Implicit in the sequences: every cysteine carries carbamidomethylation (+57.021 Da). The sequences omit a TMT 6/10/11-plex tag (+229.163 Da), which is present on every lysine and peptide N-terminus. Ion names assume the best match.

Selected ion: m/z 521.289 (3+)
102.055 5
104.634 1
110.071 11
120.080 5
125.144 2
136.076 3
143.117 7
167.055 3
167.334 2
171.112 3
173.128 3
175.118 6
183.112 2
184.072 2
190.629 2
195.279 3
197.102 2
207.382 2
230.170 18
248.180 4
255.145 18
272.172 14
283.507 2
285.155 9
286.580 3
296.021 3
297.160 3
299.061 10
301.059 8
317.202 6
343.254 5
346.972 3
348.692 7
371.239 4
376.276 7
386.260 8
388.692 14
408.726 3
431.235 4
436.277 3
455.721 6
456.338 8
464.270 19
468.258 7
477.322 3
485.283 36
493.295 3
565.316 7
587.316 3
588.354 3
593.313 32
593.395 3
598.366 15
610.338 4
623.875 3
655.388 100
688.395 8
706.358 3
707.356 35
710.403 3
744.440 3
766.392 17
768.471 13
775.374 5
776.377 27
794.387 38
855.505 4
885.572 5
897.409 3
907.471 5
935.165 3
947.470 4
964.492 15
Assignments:
102.055  imm E
120.080  imm F
143.117  int LG-CO
171.112  int LG
175.118  y1
230.170  cleaved tag
255.145  y2-NH3
272.172  y2
285.155  int GIN
317.202  b1
371.239  y3
436.277  a2
464.270  b2
468.258  y4-NH3
485.283  y4
565.316  a3
593.313  b3
598.366  y5
655.388  y6
707.356  b4
766.392  a5
768.471  y7
776.377  b5-H2O
794.387  b5
855.505  y8
907.471  b6
947.470  b7-NH3
964.492  b7
Possible peptides: {"SFENSLGINVPR": "very high"}
Modified residues: only the fixed ones; Calculated monoisotopic mass: 1560.8463 Da; Share of listed intensity explained: 71%; Bonds covered: 11 of 11; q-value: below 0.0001; Neutral mass: 1560.845 Da; Residues whose order the peaks leave open: none

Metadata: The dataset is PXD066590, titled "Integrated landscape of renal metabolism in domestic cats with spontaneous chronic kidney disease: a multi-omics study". The sample originates from Felis catus. Sample details: material: kidney medulla. The digesting enzyme was trypsin. These spectra were measured on Orbitrap Fusion Lumos.